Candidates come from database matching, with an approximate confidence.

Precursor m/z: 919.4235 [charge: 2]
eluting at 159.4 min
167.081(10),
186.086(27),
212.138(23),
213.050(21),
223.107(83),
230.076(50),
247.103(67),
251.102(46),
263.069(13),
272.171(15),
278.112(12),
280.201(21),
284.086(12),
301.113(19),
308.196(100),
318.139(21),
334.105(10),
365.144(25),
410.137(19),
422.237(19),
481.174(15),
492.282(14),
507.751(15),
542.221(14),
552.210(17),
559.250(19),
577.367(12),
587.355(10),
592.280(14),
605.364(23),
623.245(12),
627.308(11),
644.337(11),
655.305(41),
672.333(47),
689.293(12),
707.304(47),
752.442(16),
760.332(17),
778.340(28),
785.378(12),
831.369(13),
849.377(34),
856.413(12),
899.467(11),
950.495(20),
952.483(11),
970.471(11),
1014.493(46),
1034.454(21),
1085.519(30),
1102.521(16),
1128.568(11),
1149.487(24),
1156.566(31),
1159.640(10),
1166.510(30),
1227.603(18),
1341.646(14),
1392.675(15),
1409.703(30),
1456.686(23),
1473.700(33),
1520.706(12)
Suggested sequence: SYNPPLPSIFM(+15.99)DAAANN
Confidence: 0.90
Modifications: oxidation on M11
Chemical formula: C81H120N20O27S
Calculated monoisotopic mass: 1836.8353 Da
Cleavages seen: 7 of 16
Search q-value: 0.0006
Ion assignments:
247.103  y2
318.139  y3
1166.510  y11
1473.700  y14
251.102  b2
365.144  b3
559.250  b5
672.333  b6
856.413  b8
1520.706  b14
230.076  y2-17
301.113  y3-17
1149.487  y11-17
1409.703  y14-64
1456.686  y14-17
542.221  b5-17
655.305  b6-17
952.483  b9-17
223.107  a2
644.337  a6
308.196  PPL internal
334.105  M(+15.99)DA internal
410.137  FM(+15.99)D internal
422.237  NPPL internal
481.174  FM(+15.99)DA internal
492.282  PPLPS internal
592.280  PSIFM(+15.99) internal
605.364  PPLPSI internal
707.304  PSIFM(+15.99)D internal

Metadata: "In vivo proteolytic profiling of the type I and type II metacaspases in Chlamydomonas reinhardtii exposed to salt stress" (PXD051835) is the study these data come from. The sample material stems from Chlamydomonas reinhardtii. The enzyme used for digestion was trypsin. Instrument for these spectra: Q Exactive HF.